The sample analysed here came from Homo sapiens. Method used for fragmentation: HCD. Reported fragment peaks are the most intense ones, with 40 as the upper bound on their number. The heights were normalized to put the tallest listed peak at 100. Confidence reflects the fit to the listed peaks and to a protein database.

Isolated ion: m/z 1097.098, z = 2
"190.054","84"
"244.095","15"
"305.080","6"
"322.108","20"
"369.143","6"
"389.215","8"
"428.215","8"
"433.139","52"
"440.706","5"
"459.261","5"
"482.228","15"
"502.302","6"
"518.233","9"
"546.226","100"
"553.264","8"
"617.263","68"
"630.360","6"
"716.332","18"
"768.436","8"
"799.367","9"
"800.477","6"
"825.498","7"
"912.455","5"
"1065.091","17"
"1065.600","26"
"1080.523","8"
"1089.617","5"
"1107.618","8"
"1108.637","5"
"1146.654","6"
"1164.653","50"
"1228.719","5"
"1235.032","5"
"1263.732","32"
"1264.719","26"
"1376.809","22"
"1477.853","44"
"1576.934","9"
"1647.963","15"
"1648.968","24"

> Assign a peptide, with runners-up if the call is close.
[+42.0106]-M[+15.9949]DQIAVTIVGGHLGLQLNQK - secure

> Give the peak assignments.
190.054 is b1, 244.095 is internal DQ, 305.080 is b2, 369.143 is b3-CH4SO, 389.215 is y3, 428.215 is internal DQIA, 433.139 is b3, 482.228 is b4-CH4SO, 502.302 is y4, 518.233 is a4, 546.226 is b4, 553.264 is b5-CH4SO, 617.263 is b5, 630.360 is y5, 716.332 is b6, 799.367 is b7-H2O, 912.455 is b8-H2O, 1065.091 is precursor-CH4SO++, 1065.600 is precursor-CH4SO++ isotope, 1164.653 is y11, 1263.732 is y12, 1376.809 is y13, 1477.853 is y14, 1576.934 is y15, 1647.963 is y16, 1648.968 is y16 isotope

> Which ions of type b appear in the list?
b1, b2, b3, b4, b5 and b6.

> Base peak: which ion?
Peak at m/z 546.226, assigned b4: the first 4 residues (MDQI), charge 1+.